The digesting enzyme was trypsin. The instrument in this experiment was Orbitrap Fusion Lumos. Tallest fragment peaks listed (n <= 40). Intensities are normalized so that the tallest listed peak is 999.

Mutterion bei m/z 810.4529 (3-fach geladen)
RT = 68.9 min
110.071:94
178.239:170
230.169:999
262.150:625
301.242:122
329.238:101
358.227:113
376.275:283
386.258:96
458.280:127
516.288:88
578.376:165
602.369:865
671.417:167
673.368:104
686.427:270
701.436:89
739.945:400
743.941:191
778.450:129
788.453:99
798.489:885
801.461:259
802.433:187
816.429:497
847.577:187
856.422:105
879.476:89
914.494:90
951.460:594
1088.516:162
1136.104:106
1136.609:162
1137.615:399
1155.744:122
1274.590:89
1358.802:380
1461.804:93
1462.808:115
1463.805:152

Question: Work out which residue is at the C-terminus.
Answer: K = lysine.

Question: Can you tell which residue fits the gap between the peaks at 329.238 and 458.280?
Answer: The match is glutamate (E): gap 129.042, residue mass 129.043.

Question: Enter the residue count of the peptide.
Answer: Number of residues: 14.

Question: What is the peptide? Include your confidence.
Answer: (tmt)-VETNYDHWK(tmt)PVPEK(tmt)
Chance of being right: 99%
Lower-ranked matches: none

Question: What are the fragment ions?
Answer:
- 110.07: imm. H
- 230.17: cleaved tag
- 301.24: a_1
- 329.24: b_1
- 376.28: y_1
- 458.28: b_2
- 578.38: y_6^2
- 602.37: y_3
- 671.42: y_7^2
- 673.37: b_4
- 701.44: y_4
- 739.95: y_8^2
- 778.45: int(HWK(tmt)P)
- 788.45: y_9-H2O^2
- 798.49: y_5
- 816.43: b_9^2
- 914.49: b_11^2
- 951.46: b_6
- 1088.52: b_7
- 1155.74: y_6
- 1274.59: b_8

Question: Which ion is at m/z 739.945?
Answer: The peak at m/z 739.945 comes from y_8^2, that is, the last 8 residues (HWKPVPEK), charge 2+.

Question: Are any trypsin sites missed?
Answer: Count: 0.

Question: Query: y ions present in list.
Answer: y1, y3, y4, y5, y6, y7 and y8.

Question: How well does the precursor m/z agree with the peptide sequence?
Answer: Since the calculated m/z is 810.4526, the error works out to +0.4 ppm.